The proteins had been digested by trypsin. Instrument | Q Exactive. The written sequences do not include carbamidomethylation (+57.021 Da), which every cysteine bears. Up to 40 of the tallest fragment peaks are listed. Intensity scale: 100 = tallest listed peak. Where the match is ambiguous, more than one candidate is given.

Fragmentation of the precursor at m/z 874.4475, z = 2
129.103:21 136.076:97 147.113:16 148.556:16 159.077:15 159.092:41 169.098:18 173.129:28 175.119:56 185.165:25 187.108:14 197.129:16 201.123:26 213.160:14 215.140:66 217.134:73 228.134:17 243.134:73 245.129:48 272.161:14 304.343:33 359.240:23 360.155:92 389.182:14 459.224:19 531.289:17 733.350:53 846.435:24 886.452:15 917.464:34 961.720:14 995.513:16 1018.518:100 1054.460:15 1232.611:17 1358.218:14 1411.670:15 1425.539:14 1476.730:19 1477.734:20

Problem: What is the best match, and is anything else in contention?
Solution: TGLPFDVTALSDGDLAR
Confidence: 0.99
Other possibilities: none close

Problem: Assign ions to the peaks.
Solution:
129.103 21 n/a
136.076 97 n/a
147.113 16 n/a
148.556 16 n/a
159.077 15 b2
159.092 41 n/a
169.098 18 n/a
173.129 28 n/a
175.119 56 y1
185.165 25 n/a
187.108 14 n/a
197.129 16 n/a
201.123 26 n/a
213.160 14 n/a
215.140 66 n/a
217.134 73 n/a
228.134 17 n/a
243.134 73 n/a
245.129 48 n/a
272.161 14 b3
304.343 33 n/a
359.240 23 y3
360.155 92 int PFD
389.182 14 n/a
459.224 19 int PFDV
531.289 17 y5
733.350 53 y7
846.435 24 y8
886.452 15 n/a
917.464 34 y9
961.720 14 n/a
995.513 16 n/a
1018.518 100 y10
1054.460 15 n/a
1232.611 17 y12
1358.218 14 n/a
1411.670 15 n/a
1425.539 14 n/a
1476.730 19 y14
1477.734 20 y14 M+1

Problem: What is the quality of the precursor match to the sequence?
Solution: Against the calculated m/z of 874.4467, the error is +0.9 ppm.